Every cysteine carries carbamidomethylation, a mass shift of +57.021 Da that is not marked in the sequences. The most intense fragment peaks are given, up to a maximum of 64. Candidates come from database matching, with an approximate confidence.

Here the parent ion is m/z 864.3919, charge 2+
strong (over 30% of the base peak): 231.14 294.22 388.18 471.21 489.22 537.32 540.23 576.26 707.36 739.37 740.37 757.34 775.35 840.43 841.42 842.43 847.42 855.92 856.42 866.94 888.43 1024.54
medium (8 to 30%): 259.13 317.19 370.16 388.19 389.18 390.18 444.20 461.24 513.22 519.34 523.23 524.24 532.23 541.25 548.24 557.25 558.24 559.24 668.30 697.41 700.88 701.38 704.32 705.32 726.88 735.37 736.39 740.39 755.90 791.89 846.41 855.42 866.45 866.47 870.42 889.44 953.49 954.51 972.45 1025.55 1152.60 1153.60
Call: EEETSQALTSDGWFK
Conf.: 99%
Modified residues: none
Formula: C75H110N18O29
Calculated mass: 1726.7686 Da
Precursor error: +0.4 ppm
Source protein: Long-chain-fatty-acid--CoA ligase 1 (FAA1, P30624)
Species: Saccharomyces cerevisiae
Observed mass: 1726.769 Da
Cleavage: one end was not made by the enzyme
Order taken from the database: S10-D11, G12-W13, F14-K15
Explained peaks:
- a2, 231.14
- b2, 259.13
- y2, 294.22
- b3-H2O, 370.16
- b3, 388.18
- a4, 461.24
- b4-H2O, 471.21
- b4, 489.22
- y4-H2O, 519.34
- y4, 537.32
- a5, 548.24
- b5-H2O, 558.24
- b5, 576.26
- b6, 704.32
- y13++, 735.37
- y6, 739.37
- y6 isotope, 740.37
- b7-H2O, 757.34
- b7, 775.35
- y7, 840.43
- precursor-H2O++, 855.42
- b8-H2O, 870.42
- b8, 888.43
- b8 isotope, 889.44
- y8, 953.49
- b9-NH3, 972.45
- y9, 1024.54
- y9 isotope, 1025.55
- y10, 1152.60

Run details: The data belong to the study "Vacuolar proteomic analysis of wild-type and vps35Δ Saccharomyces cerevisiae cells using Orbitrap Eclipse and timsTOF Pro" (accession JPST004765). organism=Saccharomyces cerevisiae. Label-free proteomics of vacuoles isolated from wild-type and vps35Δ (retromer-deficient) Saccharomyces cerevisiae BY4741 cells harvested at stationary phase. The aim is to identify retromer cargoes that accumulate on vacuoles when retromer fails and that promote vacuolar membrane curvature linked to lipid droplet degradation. Experimental condition: strain: BY4741; material: isolated vacuoles; genotype: vps35 deletion; time: stationary phase. Protease used: trypsin. MS2 resolution: low (0.5 m/z tolerance).